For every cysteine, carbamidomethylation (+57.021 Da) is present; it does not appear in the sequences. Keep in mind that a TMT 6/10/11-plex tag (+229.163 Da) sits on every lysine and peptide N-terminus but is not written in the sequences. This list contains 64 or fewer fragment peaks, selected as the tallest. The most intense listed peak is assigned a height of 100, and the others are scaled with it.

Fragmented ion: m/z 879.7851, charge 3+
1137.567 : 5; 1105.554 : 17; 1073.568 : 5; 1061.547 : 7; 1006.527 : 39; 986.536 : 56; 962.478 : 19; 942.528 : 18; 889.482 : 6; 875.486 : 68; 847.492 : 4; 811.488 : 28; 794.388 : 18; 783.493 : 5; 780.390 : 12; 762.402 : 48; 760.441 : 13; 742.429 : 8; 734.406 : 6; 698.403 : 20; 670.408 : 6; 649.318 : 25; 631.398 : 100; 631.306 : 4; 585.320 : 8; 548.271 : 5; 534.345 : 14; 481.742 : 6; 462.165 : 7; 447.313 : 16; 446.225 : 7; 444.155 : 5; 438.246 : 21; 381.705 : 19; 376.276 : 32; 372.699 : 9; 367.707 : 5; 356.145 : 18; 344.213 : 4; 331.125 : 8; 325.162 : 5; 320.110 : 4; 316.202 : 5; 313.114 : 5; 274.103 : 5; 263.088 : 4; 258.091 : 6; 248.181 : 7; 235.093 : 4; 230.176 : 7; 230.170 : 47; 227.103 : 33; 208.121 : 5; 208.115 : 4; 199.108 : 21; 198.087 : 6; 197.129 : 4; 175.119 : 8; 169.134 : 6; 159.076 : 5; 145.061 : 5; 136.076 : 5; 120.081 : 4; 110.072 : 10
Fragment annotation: y1 (376.276) | y2 (447.313) | y3 (534.345) | y4 (631.398) | y4++ (316.202) | y5 (760.441) | y6 (889.482) | y7 (986.536) | b1 (344.213) | b3 (548.271) | b4 (649.318) | b5 (762.402) | b6 (875.486) | b7 (1006.527) | b8 (1137.567) | y5-H2O (742.429) | b4-CH4SO (585.320) | b4-H2O (631.306) | b5-CH4SO (698.403) | b6-CH4SO (811.488) | b7-CH4SO (942.528) | b8-CH4SO (1073.568) | a5 (734.406) | a6 (847.492) | int. GS (145.061) | int. SA (159.076) | int. PE-CO (199.108) | int. PE (227.103) | int. MM-CO (235.093) | int. MM (263.088) | int. SAD (274.103) | int. MMG (320.110) | int. GSAD (331.125) | int. PEE (356.145) | tag ion (230.170)
Possible peptides:
1. NGM[Oxidation]TLLMMGSADALPEEPSAK 99%
Chemical formula: C106[13C]8H191N25[15N]2O37S3
Calculated mass: 2636.3265 Da
Mass error: +2.6 ppm
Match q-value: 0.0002
Protein's organism: Homo sapiens
Precursor neutral mass: 2636.333 Da

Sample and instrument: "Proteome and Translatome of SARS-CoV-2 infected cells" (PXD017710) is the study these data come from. Biological source: Homo sapiens. Methanol/chloroform precipitation, urea lysis, LysC/trypsin digestion, C18 SepPak desalting, TMT labelling, pooling, high-pH reversed-phase fractionation (8 fractions); Q Exactive HF. The sample: run type: fraction series; material: cells; fraction: 5. Digestion: trypsin. Spectra were recorded on Q Exactive HF using HCD fragmentation.